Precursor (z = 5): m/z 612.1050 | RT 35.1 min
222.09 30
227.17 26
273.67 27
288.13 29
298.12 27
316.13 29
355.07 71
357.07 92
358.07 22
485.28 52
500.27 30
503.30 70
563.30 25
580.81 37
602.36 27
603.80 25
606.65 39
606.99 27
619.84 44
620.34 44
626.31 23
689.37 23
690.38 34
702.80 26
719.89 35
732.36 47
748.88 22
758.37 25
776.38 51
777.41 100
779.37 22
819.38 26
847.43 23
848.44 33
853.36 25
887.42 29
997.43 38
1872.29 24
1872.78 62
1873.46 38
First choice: MDEQKNHHQQQVDSIIKEHEVSIQR
Posterior probability: 90%
Modifications: none
Formula: C127H206N42O44S
Calculated monoisotopic mass: 3055.4894 Da
Precursor error: -0.2 ppm
Explained intensity: 30%
Bonds covered: 8 of 24
Annotation: 485.28 = y4-H2O, 503.30 = y4, 563.30 = y9 2+, 602.36 = y5, 619.84 = y10 2+, 620.34 = y10 2+ M+1, 702.80 = b11 2+, 719.89 = y12 2+, 777.41 = y13 2+, 853.36 = b14 2+

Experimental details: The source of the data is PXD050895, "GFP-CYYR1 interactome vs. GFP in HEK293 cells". This sample is of Homo sapiens origin. GFP-Trap pull-down from transfected HEK293 lysates, on-bead trypsin/LysC digestion, C18 StageTip desalting; nanoLC (50 cm C18, 91 min gradient) on Q Exactive HF-X, data-dependent top-20 HCD, label-free quantification. The sample: strain: HEK293; material: cell lysate; extract: GFP-Trap affinity pull-down. The protease here was trypsin. Instrument: Q Exactive HF-X; fragmentation: HCD.